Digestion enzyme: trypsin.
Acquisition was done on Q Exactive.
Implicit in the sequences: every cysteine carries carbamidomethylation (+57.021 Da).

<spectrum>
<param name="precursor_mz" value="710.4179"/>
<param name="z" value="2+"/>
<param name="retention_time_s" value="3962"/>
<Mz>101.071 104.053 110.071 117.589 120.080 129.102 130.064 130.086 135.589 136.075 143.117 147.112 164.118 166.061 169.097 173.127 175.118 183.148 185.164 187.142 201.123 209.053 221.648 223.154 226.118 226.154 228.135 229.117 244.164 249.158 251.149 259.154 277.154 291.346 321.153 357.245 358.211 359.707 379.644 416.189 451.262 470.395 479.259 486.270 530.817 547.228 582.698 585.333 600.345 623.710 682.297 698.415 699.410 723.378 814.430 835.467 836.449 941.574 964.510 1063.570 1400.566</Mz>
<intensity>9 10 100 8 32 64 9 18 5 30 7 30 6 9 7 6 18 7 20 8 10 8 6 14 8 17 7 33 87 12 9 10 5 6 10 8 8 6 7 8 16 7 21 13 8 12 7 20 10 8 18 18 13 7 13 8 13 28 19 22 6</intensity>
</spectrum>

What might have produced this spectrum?
VEIHPFLQVLPK
Probability: 99%
Also possible: -

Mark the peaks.
147.11 is y1, 244.16 is y2, 357.25 is y3, 941.57 is y8, 229.12 is b2, 479.26 is b4, 723.38 is b6, 964.51 is b8, 129.10 is y1-H2O, 130.09 is y1-NH3, 226.15 is y2-H2O, 201.12 is a2, 451.26 is a4, 223.15 is internal IH-CO, 228.14 is internal QV, 251.15 is internal IH, 358.21 is internal PFL, 486.27 is internal PFLQ, 585.33 is internal PFLQV, 698.42 is internal PFLQVL, 101.07 is imm Q, 110.07 is imm H, 120.08 is imm F